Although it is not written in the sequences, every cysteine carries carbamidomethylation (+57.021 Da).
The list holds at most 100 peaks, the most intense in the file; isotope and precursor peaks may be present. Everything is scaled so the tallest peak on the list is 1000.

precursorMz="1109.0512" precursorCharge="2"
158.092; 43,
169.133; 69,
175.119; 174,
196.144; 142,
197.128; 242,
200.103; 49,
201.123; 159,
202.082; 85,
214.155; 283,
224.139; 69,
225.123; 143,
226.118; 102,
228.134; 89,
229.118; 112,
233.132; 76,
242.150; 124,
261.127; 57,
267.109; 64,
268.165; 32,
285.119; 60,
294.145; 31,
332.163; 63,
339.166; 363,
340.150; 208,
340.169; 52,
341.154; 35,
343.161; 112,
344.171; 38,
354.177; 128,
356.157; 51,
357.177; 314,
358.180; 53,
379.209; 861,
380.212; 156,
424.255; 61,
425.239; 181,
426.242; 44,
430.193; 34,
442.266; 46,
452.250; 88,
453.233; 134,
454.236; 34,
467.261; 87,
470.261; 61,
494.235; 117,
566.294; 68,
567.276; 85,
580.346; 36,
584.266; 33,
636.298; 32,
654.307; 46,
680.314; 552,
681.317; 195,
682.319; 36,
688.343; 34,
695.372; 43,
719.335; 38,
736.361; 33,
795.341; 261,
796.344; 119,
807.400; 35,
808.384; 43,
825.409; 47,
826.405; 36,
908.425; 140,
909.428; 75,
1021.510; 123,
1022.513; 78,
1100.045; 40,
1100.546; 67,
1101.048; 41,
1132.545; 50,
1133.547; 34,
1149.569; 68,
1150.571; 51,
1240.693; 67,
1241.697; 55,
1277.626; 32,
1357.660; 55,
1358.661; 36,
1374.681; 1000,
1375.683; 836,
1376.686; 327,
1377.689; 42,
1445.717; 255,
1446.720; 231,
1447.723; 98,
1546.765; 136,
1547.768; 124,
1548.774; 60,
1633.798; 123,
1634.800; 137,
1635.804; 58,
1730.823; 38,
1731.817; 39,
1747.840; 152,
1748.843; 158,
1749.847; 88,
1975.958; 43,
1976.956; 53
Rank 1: QIDINSTAPQQLIDWDGFR (confidence 0.99)
Elemental formula: C98H149N27O32
Theoretical neutral mass: 2216.0862 Da
Error: +0.7 ppm
Backbone bonds with an ion: 16 of 18
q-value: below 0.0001
Source protein: 2',3'-cyclic-nucleotide 2'-phosphodiesterase/3'-nucleotidase (cpdB, B6ELP1)
Location: 480-498
Order not shown by the fragments: Q1-I2, G17-F18
Fragment annotation: y1-NH3 = 158.092; y1 = 175.119; internal-ID-CO = 201.123; internal-NS = 202.082; a2 = 214.155; b2-H2O = 224.139; b2-NH3 = 225.123; internal-PQ = 226.118; internal-IN = 228.134; internal-ID = 229.118; b2 = 242.150; b3-H2O = 339.166; b3-NH3 = 340.150; b3-H2O iso1 = 340.169; b3-NH3 iso1 = 341.154; internal-DIN = 343.161; internal-PQQ = 354.177; b3 = 357.177; b3 iso1 = 358.180; y3 = 379.209; y3 iso1 = 380.212; internal-DINS = 430.193; a4 = 442.266; b4-H2O = 452.250; b4-NH3 = 453.233; b4-NH3 iso1 = 454.236; internal-PQQL = 467.261; b4 = 470.261; y4 = 494.235; b5-H2O = 566.294; b5-NH3 = 567.276; internal-PQQLI = 580.346; b6-NH3 = 654.307; y5 = 680.314; y5 iso1 = 681.317; y5 iso2 = 682.319; internal-PQQLID = 695.372; y6 = 795.341; y6 iso1 = 796.344; b8-H2O = 825.409; y7 = 908.425; y7 iso1 = 909.428; y8 = 1021.510; y8 iso1 = 1022.513; p-H2O++ = 1100.045; p-NH3++ = 1100.546; p-NH3++ iso1 = 1101.048; y9-NH3 = 1132.545; y9-NH3 iso1 = 1133.547; y9 = 1149.569; y9 iso1 = 1150.571; y10 = 1277.626; y11-NH3 = 1357.660; y11-NH3 iso1 = 1358.661; y11 = 1374.681; y11 iso1 = 1375.683; y11 iso2 = 1376.686; y11 iso3 = 1377.689; y12 = 1445.717; y12 iso1 = 1446.720; y12 iso2 = 1447.723; y13 = 1546.765; y13 iso1 = 1547.768; y13 iso2 = 1548.774; y14 = 1633.798; y14 iso1 = 1634.800; y14 iso2 = 1635.804; y15-NH3 = 1730.823; y15-NH3 iso1 = 1731.817; y15 = 1747.840; y15 iso1 = 1748.843; y15 iso2 = 1749.847; y17 = 1975.958; y17 iso1 = 1976.956

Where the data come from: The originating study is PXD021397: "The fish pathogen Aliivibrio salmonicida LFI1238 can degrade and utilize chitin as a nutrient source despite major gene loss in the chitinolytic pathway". Sample organism: Aliivibrio salmonicida LFI1238. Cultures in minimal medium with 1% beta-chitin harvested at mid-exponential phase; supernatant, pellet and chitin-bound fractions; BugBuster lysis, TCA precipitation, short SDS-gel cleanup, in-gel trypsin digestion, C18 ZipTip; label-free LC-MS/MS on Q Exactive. Experimental condition: strain: LFI1238; medium: minimal medium with 1% beta-chitin as sole carbon source; time: mid-exponential phase. Enzyme: trypsin. The peptide ions were fragmented by HCD; the mass spectrometer was Q Exactive.